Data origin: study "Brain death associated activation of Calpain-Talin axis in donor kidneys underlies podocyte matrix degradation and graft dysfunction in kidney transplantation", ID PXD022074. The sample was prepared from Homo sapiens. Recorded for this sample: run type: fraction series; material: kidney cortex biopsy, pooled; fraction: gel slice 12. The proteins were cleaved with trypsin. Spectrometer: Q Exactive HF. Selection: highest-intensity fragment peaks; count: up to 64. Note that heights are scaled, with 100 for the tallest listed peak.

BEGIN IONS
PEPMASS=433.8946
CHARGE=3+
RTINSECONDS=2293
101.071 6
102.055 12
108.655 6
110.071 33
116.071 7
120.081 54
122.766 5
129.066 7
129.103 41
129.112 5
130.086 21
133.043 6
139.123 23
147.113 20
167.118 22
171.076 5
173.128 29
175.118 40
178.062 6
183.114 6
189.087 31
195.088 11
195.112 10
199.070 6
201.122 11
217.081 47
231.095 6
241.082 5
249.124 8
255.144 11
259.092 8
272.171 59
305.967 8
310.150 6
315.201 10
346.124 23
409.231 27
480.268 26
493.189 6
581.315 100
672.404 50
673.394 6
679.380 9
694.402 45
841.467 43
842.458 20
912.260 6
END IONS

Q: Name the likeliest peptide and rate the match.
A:
#1 LSEEFLTAHPR (99%)

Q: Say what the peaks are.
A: 581.315 [y5], 272.171 [y2], 120.081 [imm. F], 217.081 [int. SE], 694.402 [y6], 841.467 [y7], 175.118 [y1], 110.071 [imm. H], 189.087 [int. SE-CO], 173.128 [a2], 409.231 [y3], 480.268 [y4], 346.124 [int. SEE], 102.055 [imm. E], 255.144 [y2-NH3], 201.122 [b2], 259.092 [int. EE], 183.114 [b2-H2O], 231.095 [int. EE-CO], 199.070 [int. SE-H2O], 493.189 [int. SEEF], 310.150 [int. TAH], 129.112 [imm. R], 241.082 [int. EE-H2O]

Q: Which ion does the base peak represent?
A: The signal at m/z 581.315 corresponds to y5, namely the last 5 residues (TAHPR), charge 1+.